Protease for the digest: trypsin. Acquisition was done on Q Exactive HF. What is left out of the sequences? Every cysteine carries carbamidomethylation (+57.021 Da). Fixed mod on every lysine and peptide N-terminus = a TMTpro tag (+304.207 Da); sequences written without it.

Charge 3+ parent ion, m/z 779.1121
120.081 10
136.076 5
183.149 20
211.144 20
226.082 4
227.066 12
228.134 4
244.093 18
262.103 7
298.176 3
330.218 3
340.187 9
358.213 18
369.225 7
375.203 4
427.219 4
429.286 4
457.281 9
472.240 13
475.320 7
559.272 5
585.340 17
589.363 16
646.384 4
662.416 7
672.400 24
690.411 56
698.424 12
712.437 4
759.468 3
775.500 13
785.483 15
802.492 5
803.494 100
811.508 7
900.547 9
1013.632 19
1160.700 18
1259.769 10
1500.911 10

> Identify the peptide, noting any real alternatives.
- GLNTIPLFVQLLYSPIEN (confidence 99%)

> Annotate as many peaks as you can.
262.103 y_2, 472.240 y_4, 559.272 y_5, 475.320 b_2, 589.363 b_3, 690.411 b_4, 803.494 b_5, 900.547 b_6, 1013.632 b_7, 1160.700 b_8, 1259.769 b_9, 1500.911 b_11, 244.093 y_2-H2O, 672.400 b_4-H2O, 785.483 b_5-H2O, 662.416 a_4, 775.500 a_5, 183.149 int IP-CO, 211.144 int IP, 228.134 int LN, 298.176 int SPI, 340.187 int PIE, 358.213 int PLF, 375.203 int FVQ, 427.219 int SPIE, 457.281 int PLFV, 585.340 int PLFVQ, 698.424 int PLFVQL, 120.081 imm. F, 136.076 imm. Y

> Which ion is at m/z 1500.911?
It is b_11 at m/z 1500.911: the first 11 residues (GLNTIPLFVQL), charge 1+.